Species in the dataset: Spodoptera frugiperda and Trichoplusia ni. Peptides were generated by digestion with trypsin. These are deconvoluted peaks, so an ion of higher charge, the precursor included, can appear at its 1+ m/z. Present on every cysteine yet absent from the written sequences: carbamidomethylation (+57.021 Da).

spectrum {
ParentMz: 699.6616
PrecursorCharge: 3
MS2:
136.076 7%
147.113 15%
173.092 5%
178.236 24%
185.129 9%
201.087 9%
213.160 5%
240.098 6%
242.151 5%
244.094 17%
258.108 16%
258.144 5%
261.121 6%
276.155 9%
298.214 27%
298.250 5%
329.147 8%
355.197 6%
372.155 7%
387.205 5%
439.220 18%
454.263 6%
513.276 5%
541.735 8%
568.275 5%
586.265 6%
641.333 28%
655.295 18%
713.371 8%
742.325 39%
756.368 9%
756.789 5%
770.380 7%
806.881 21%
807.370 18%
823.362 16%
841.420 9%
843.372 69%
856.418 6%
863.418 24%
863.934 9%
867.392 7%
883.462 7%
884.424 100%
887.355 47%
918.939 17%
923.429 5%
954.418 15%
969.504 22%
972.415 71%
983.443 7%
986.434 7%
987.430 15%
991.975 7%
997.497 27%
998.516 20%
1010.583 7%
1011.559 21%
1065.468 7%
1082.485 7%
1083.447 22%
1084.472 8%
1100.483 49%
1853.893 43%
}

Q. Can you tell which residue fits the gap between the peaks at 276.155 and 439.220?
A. Here the gap is 163.065, a match for tyrosine (Y) with its residue mass of 163.063.

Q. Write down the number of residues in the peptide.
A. The peptide is 17 residues long.

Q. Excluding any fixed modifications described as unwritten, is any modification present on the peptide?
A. Yes, namely carbamylation on the N-terminus.

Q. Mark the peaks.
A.
136.076 → Y immonium
147.113 → y1
240.098 → int EQ-18
242.151 → int QI
244.094 → b2
258.108 → int EQ
258.144 → y2-18
276.155 → y2
372.155 → b3
439.220 → y3
513.276 → int QIRD
541.735 → y9-18(2+)
641.333 → b5
655.295 → y5
742.325 → y6
756.368 → b6
806.881 → y13(2+)
843.372 → y7
863.418 → y14(2+)
867.392 → b7-17
884.424 → b7
918.939 → y15-17(2+)
954.418 → y8-18
972.415 → y8
983.443 → y16-17(2+)
991.975 → y16(2+)
997.497 → b8
1082.485 → y9-18
1083.447 → y9-17
1100.483 → y9
1853.893 → y15

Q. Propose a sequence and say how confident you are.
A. (carb)-AEQIRDQIQETSSEYEK - very likely

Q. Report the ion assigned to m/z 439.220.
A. m/z 439.220 is labelled y3, which refers to the last 3 residues (YEK), charge 1+.

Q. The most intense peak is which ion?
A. What appears at m/z 884.424 is b7, namely the first 7 residues (AEQIRDQ), charge 1+.